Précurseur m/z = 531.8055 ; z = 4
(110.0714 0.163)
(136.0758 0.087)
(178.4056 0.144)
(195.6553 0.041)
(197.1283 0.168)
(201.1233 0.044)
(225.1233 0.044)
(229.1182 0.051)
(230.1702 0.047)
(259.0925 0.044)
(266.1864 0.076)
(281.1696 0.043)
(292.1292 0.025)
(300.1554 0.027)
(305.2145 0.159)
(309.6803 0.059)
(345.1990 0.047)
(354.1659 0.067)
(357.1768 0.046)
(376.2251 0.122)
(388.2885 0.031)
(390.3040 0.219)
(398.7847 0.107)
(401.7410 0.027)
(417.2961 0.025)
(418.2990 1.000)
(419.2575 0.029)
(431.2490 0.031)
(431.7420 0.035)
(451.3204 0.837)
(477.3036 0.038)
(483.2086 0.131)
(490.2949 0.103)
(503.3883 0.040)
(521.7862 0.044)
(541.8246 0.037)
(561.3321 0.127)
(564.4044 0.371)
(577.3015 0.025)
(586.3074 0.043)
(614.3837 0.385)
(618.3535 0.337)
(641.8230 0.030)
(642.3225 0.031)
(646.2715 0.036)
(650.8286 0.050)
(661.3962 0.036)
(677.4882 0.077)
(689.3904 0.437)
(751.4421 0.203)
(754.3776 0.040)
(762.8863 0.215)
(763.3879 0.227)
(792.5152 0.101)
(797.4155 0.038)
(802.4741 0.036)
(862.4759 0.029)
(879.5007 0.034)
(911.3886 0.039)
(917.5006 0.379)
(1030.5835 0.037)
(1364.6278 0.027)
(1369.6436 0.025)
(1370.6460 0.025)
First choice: [+304.2071]-IIPT[-18.0106]LEEYQHYK[+304.2071] (prob. 70%) or [+304.2071]-IIPTLE[-18.0106]EYQHYK[+304.2071] (prob. 15%)
Protein match: Isoform 3 of Heterogeneous nuclear ribonucleoprotein K (HNRNPK, P61978-3); Residues: 104-115; Protein's organism: Homo sapiens; Observed mass: 2123.193 Da
Annotation for the leading candidate:
(110.0714 0.163) Imm-H
(136.0758 0.087) Imm-Y
(178.4056 0.144) ?
(195.6553 0.041) ?
(197.1283 0.168) int(T[-18.0106]L)
(201.1233 0.044) ?
(225.1233 0.044) ?
(229.1182 0.051) ?
(230.1702 0.047) ?
(259.0925 0.044) int(EE)
(266.1864 0.076) ?
(281.1696 0.043) ?
(292.1292 0.025) int(YQ)
(300.1554 0.027) ?
(305.2145 0.159) intact tag
(309.6803 0.059) ?
(345.1990 0.047) ?
(354.1659 0.067) ?
(357.1768 0.046) ?
(376.2251 0.122) y3 2+
(388.2885 0.031) ?
(390.3040 0.219) a1
(398.7847 0.107) ?
(401.7410 0.027) ?
(417.2961 0.025) ?
(418.2990 1.000) b1
(419.2575 0.029) ?
(431.2490 0.031) ?
(431.7420 0.035) y4-NH3 2+
(451.3204 0.837) y1
(477.3036 0.038) ?
(483.2086 0.131) ?
(490.2949 0.103) ?
(503.3883 0.040) a2
(521.7862 0.044) y5 2+
(541.8246 0.037) ?
(561.3321 0.127) ?
(564.4044 0.371) ?
(577.3015 0.025) y6-H2O 2+
(586.3074 0.043) y6 2+
(614.3837 0.385) y2
(618.3535 0.337) ?
(641.8230 0.030) y7-H2O 2+
(642.3225 0.031) y7-H2O 2+ iso1
(646.2715 0.036) ?
(650.8286 0.050) y7 2+
(661.3962 0.036) ?
(677.4882 0.077) ?
(689.3904 0.437) ?
(751.4421 0.203) y3
(754.3776 0.040) ?
(762.8863 0.215) ?
(763.3879 0.227) ?
(792.5152 0.101) ?
(797.4155 0.038) y10 2+
(802.4741 0.036) ?
(862.4759 0.029) y4-NH3
(879.5007 0.034) y4
(911.3886 0.039) ?
(917.5006 0.379) ?
(1030.5835 0.037) ?
(1364.6278 0.027) ?
(1369.6436 0.025) ?
(1370.6460 0.025) ?

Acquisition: The sample analysed here came from Homo sapiens. Digestion of the proteins employed trypsin. The measurements used Orbitrap Fusion Lumos as the mass spectrometer and HCD for fragmentation.